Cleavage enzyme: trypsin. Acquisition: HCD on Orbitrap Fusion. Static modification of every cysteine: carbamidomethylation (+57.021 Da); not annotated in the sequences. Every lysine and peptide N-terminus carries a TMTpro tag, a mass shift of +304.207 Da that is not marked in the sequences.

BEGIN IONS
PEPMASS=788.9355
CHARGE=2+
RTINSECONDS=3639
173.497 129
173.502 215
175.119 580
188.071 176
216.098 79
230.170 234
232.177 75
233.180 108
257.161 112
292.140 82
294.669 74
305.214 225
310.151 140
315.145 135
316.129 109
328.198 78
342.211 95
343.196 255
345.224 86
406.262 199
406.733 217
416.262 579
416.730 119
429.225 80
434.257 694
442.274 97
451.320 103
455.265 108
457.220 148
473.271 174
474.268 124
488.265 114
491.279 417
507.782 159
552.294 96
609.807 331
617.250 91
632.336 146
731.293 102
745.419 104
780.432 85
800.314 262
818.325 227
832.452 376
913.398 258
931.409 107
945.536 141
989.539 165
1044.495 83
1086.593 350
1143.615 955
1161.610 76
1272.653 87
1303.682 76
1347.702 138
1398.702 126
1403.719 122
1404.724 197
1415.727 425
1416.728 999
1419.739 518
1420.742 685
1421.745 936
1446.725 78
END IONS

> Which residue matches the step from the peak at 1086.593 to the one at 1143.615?
Gap 57.022: glycine (G), residue mass 57.021.

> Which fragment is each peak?
y1 +R: 175.119
y3 +AV: 345.224
y4 +A: 416.262
y6 +SE: 632.336
y7 +I: 745.419
y9 +PF: 989.539
y10 +P: 1086.593
y11 +G: 1143.615
b1 +E: 434.257
b2 +G: 491.279
b5 +PPF: 832.452
b6 +I: 945.536
b8 +SE: 1161.610
b10 +AA: 1303.682
y2-NH3: 257.161
y3-NH3: 328.198
b2-H2O: 473.271
a1: 406.262
int(PPFI): 455.265
whole tag: 305.214

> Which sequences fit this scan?
EGPPFISEAAVR
ID confidence: 99%

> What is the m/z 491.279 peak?
That's b2 at m/z 491.279, in other words the first 2 residues (EG), charge 1+.

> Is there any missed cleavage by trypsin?
No site was missed.

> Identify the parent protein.
ER membrane protein complex subunit 6 (Emc6, A0ABK0LF02), residues 47 to 58.